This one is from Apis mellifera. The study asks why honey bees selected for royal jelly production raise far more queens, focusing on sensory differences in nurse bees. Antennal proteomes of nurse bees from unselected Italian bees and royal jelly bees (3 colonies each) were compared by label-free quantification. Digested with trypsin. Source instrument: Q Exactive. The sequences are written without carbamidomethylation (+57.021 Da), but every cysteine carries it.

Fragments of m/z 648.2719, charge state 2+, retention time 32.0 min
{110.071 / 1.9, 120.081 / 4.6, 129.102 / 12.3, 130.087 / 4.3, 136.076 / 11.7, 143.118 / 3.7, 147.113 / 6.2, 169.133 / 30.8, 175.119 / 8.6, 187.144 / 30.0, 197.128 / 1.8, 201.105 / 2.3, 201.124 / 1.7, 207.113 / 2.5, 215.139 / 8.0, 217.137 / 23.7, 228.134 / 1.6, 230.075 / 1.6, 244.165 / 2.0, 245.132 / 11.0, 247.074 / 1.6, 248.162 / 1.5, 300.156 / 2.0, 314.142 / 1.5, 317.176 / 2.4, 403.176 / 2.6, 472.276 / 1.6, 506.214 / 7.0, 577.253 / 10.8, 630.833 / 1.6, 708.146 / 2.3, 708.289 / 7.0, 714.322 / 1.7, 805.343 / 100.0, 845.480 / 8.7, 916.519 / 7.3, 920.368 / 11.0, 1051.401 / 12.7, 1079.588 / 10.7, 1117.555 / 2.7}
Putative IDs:
* LMMDPMAGCNR | 99%
Modified residues: only the fixed ones | Formula: C50H86N16O16S4 | Calculated monoisotopic mass: 1294.5291 Da | Intensity explained: 53% | Cleavages seen: 7 of 10 | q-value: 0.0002 | From protein: Heterogeneous nuclear ribonucleoprotein Q isoform X1 (LOC408775, A0A7M7L8S5) | Location: 194-204 | Taxon: Apis mellifera
Assignments: 175.119: y1, 217.137: a2, 245.132: b2, 247.074: internal MD, 403.176: y7(2+), 506.214: y4, 577.253: y5, 708.289: y6, 805.343: y7, 920.368: y8, 1051.401: y9